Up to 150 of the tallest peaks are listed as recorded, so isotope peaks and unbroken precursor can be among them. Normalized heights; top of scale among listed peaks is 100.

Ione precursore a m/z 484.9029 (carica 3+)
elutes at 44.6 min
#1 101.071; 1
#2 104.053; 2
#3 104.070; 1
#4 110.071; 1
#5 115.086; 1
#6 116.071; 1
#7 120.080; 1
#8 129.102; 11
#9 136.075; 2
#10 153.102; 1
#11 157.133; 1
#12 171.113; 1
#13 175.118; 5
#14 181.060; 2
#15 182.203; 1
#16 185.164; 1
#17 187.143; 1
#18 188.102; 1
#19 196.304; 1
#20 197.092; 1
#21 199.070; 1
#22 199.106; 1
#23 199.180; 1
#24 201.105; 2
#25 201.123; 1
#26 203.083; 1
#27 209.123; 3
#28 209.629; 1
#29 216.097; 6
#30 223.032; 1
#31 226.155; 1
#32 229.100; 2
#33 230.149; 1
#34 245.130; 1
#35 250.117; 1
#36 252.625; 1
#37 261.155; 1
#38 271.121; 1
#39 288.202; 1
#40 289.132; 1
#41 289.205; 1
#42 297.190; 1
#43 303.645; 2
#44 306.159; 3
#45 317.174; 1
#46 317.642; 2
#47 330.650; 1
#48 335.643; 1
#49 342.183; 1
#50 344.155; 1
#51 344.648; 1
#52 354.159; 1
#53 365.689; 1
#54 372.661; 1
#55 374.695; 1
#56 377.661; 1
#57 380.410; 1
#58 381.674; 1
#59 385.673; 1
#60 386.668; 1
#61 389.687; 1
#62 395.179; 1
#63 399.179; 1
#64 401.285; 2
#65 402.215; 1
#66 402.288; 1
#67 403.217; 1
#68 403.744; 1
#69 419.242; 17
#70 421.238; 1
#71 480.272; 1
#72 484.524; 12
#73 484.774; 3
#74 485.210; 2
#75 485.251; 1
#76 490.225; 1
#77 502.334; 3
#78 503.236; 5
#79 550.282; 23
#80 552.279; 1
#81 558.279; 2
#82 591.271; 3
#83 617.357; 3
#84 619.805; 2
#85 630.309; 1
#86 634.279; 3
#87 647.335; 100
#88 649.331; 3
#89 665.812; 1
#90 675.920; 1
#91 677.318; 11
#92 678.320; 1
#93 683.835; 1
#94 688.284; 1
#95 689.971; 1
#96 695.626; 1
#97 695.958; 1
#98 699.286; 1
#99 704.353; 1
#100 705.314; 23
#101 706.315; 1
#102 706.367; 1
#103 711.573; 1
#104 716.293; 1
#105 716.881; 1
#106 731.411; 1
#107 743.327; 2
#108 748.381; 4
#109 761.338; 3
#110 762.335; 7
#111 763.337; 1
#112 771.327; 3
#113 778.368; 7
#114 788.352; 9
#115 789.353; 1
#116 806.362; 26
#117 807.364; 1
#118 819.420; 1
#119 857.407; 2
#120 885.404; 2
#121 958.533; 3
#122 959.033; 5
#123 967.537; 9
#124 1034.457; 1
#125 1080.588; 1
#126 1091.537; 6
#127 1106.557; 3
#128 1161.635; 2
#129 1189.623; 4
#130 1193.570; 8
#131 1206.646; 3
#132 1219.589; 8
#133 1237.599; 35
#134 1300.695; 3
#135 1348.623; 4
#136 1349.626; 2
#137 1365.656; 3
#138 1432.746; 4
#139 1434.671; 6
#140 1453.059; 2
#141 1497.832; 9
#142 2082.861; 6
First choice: SQMRMATPMLMR
Certainty: 99%
Runners-up: n/a
Elemental formula: C58H105N19O16S4
Calculated mass: 1451.6870 Da
Precursor mass error: -0.1 ppm
Explained intensity: 65%
Stretches of unproven order: none
Ion assignments: [(101.071, "Q immonium"), (104.053, "M immonium"), (171.113, "TP-CO internal"), (175.118, "y(1)"), (188.102, "a(2)"), (199.070, "b(2)-NH3"), (199.106, "TP internal"), (201.105, "PM-CO internal"), (203.083, "MA internal"), (216.097, "b(2)"), (229.100, "PM internal"), (245.130, "ML internal"), (289.132, "y(2)-NH3"), (306.159, "y(2)"), (317.642, "b(5)++"), (342.183, "PML internal"), (344.155, "b(6)-H2O++"), (344.648, "b(6)-NH3++"), (365.689, "y(6)-H2O++"), (374.695, "y(6)++"), (402.215, "y(3)-NH3"), (403.217, "y(3)-NH3 iso1"), (419.242, "y(3)"), (490.225, "MRMA internal"), (503.236, "b(4)"), (550.282, "y(4)"), (630.309, "y(5)-NH3"), (634.279, "b(5)"), (647.335, "y(5)"), (677.318, "a(6)"), (678.320, "a(6) iso1"), (688.284, "b(6)-NH3"), (705.314, "b(6)"), (706.315, "b(6) iso1"), (748.381, "y(6)"), (778.368, "a(7)"), (788.352, "b(7)-H2O"), (789.353, "b(7)-H2O iso1"), (806.362, "b(7)"), (807.364, "b(7) iso1"), (819.420, "y(7)"), (885.404, "b(8)-H2O"), (1034.457, "b(9)"), (1106.557, "y(9)"), (1219.589, "y(10)-H2O"), (1237.599, "y(10)"), (1348.623, "y(11)-NH3"), (1349.626, "y(11)-NH3 iso1"), (1365.656, "y(11)")]

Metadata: The sample was taken from Bos taurus. No protease was added before measurement.